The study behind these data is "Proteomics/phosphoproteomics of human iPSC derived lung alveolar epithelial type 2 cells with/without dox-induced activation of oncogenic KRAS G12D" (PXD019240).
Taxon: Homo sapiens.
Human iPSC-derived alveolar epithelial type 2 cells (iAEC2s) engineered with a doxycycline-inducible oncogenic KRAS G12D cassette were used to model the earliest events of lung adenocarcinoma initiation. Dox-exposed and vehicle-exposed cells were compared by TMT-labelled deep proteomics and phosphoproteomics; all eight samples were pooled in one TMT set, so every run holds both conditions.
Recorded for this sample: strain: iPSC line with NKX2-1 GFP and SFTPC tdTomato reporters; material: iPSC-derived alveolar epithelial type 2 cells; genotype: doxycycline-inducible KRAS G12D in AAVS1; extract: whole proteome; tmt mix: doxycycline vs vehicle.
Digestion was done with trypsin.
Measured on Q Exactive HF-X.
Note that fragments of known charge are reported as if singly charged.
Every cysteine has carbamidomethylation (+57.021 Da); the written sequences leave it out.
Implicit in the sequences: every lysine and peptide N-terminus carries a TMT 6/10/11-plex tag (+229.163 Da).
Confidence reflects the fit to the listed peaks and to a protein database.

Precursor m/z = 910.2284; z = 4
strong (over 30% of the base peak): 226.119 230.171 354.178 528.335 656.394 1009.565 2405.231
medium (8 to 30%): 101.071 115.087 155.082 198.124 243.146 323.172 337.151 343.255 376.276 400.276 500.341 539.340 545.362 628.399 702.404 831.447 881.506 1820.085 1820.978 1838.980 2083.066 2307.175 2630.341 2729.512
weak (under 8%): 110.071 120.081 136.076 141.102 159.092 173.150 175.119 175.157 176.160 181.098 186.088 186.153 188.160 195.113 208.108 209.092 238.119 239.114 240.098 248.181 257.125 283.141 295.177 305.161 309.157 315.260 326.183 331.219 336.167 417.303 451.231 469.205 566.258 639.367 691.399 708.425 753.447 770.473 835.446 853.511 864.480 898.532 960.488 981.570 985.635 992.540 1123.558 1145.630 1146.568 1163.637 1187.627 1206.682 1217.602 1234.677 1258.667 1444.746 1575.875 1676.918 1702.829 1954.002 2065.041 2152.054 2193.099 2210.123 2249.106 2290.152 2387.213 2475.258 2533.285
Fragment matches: 101.071 = immonium Q; 136.076 = immonium Y; 155.082 = internal PG; 159.092 = immonium W; 186.088 = internal GQ; 195.113 = internal PP; 198.124 = internal QP-CO; 226.119 = internal QP; 230.171 = tag ion; 257.125 = internal QQ; 283.141 = internal QPG; 315.260 = a1; 323.172 = internal PPQ; 343.255 = b1; 354.178 = internal QQP; 376.276 = y1; 400.276 = b2; 451.231 = internal PQQP; 469.205 = internal PQQD; 500.341 = a3; 528.335 = b3; 539.340 = y2; 566.258 = internal PPQQD; 628.399 = a4; 639.367 = b4-NH3; 656.394 = b4; 702.404 = y3; 753.447 = b5; 831.447 = y4; 853.511 = a6; 864.480 = b6-NH3; 881.506 = b6; 960.488 = y5; 981.570 = a7; 992.540 = b7-NH3; 1009.565 = b7; 1145.630 = b9-H2O; 1146.568 = y6; 1163.637 = b9; 1206.682 = a10; 1217.602 = y7; 1234.677 = b10; 1820.978 = y10-H2O; 1838.980 = y10; 1954.002 = y11; 2065.041 = y12-NH3; 2193.099 = y13-NH3; 2210.123 = y13; 2290.152 = y14-NH3; 2307.175 = y14; 2387.213 = y15-NH3; 2475.258 = y16
Potential peptides:
1. IGQQPQQPGAPPQQDYTKAWEEYYK - 0.99
PTMs: only the fixed ones
Calculated mass: 3636.8821 Da
Explained intensity: 68%
Bond coverage: 20 of 24
Protein match: Far upstream element-binding protein 2 (KHSRP, Q92945)
Position in protein: 629-653
Observed mass: 3636.884 Da
Residues whose order the peaks leave open: P8-G9, Y16-K18